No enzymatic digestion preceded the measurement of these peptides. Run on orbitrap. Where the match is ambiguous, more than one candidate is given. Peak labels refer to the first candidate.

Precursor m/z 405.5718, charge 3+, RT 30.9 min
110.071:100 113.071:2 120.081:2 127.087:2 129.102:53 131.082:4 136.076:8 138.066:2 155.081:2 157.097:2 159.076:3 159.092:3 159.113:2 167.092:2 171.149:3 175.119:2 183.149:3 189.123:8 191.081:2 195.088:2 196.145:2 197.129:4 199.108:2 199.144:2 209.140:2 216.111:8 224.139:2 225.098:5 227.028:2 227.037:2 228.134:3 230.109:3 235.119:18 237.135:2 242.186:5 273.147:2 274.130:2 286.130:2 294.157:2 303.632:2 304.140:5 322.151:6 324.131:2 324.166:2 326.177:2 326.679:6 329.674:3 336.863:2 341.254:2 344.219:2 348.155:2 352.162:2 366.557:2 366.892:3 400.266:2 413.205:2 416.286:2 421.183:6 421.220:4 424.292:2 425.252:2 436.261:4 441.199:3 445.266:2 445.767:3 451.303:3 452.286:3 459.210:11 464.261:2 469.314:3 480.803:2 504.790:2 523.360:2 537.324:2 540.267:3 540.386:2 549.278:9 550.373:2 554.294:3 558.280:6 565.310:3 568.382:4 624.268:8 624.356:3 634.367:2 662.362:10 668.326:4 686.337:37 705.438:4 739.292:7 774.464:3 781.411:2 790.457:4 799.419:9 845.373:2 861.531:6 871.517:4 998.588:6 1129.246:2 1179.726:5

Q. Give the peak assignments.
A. [(110.071, "Imm-H"), (686.337, "b6"), (235.119, "b2"), (459.210, "b4"), (662.362, "internal PSHVQL"), (799.419, "b7"), (549.278, "internal PSHVQ"), (189.123, "y2"), (322.151, "b3"), (558.280, "b5"), (225.098, "internal SH"), (304.140, "b3-H2O"), (242.186, "internal LK"), (421.220, "internal PSHV"), (668.326, "b6-H2O"), (469.314, "internal VQLK"), (441.199, "b4-H2O"), (540.267, "b5-H2O"), (228.134, "internal VQ"), (171.149, "internal VV-CO"), (230.109, "b4^2"), (237.135, "internal HV"), (294.157, "a3"), (504.790, "b9-H2O^2"), (781.411, "b7-H2O"), (341.254, "internal LKV"), (464.261, "b8^2"), (416.286, "y4"), (199.144, "internal VV"), (324.166, "internal SHV"), (209.140, "internal HV-CO")]

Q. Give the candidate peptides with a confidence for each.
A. HPSHVQLKVVA
Certainty: very strong, 99%
Other possibilities: none found

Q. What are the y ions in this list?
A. y2 and y4.

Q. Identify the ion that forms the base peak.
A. m/z 110.071 is labelled Imm-H, which refers to the immonium ion of histidine.

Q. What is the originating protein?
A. Metallophosphoesterase 1 (MPPE1, Q53F39), residues 145 to 155.

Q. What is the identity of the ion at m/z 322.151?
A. The peak at m/z 322.151 is assigned to b3, which represents the first 3 residues (HPS), charge 1+.